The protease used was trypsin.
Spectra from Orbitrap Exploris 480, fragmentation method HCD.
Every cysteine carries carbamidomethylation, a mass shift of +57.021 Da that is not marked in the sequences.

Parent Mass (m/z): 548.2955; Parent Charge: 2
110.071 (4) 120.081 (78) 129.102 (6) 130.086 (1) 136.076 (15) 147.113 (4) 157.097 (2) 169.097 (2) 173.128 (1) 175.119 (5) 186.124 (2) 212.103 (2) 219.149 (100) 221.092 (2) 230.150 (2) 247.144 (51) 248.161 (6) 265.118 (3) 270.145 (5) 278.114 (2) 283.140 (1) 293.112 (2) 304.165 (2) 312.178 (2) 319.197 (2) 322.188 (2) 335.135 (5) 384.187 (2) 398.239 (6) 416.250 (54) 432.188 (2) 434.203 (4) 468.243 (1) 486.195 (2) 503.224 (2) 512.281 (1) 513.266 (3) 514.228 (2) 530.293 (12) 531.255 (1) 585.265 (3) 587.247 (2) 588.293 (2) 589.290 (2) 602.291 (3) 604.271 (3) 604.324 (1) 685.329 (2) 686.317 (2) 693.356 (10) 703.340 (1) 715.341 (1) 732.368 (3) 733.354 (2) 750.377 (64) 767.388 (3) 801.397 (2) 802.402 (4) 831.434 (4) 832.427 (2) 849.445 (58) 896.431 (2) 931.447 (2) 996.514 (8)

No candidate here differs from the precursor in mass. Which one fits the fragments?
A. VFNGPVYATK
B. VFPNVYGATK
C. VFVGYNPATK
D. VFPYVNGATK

C - VFVGYNPATK.

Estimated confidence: 99%
Ions assigned: 120.081 (F immonium), 129.102 (y1-18), 130.086 (y1-17), 136.076 (Y immonium), 147.113 (y1), 157.097 (VG internal), 169.097 (PA internal), 212.103 (NP internal), 219.149 (a2), 221.092 (GY internal), 230.150 (y2-18), 247.144 (b2), 248.161 (y2), 270.145 (PAT internal), 278.114 (YN internal), 283.140 (NPA internal), 304.165 (FVG internal), 319.197 (y3), 335.135 (GYN internal), 384.187 (NPAT internal), 398.239 (y4-18), 416.250 (y4), 432.188 (GYNP internal), 434.203 (VGYN internal), 512.281 (y5-18), 513.266 (y5-17), 530.293 (y5), 693.356 (y6), 732.368 (y7-18), 733.354 (y7-17), 750.377 (y7), 831.434 (y8-18), 832.427 (y8-17), 849.445 (y8), 996.514 (y9)